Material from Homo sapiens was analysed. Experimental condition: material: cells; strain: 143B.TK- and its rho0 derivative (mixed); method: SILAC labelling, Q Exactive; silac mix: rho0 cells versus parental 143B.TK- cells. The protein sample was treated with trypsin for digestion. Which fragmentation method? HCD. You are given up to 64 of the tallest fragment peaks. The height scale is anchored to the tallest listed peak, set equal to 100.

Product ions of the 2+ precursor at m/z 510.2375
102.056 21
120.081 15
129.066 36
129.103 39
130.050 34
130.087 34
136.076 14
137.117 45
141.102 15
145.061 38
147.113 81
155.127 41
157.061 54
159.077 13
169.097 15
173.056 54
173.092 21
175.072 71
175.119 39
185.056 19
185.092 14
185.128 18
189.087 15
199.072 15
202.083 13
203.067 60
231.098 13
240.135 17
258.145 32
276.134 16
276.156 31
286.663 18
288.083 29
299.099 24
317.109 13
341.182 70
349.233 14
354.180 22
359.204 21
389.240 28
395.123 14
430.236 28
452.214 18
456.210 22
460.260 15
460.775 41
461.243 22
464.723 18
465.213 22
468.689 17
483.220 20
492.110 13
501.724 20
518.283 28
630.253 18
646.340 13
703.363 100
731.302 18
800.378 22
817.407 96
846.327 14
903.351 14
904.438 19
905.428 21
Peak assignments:
- y1 +K, 147.113
- y2 +E, 276.156
- y3 +L, 389.240
- y4 +E, 518.283
- y5 +Q, 646.340
- y6 +G, 703.363
- y7 +N, 817.407
- y8 +S, 904.438
- b2 +N[+0.9840]S, 203.067
- b3 +N, 317.109
- y1-H2O, 129.103
- y1-NH3, 130.087
- y2-H2O, 258.145
- y7-NH3, 800.378
- b2-H2O, 185.056
- b3-H2O, 299.099
- a2, 175.072
- p-NH3^2, 501.724
- immonium E, 102.056
Candidates, best first:
  N[+0.9840]SNGQELEK - 0.98
Mods: deamidation on N1
Theoretical neutral mass: 1018.4567 Da
Mass error: +3.7 ppm
Explained intensity: 41%
Bond coverage: 8 of 8
Protein's organism: Homo sapiens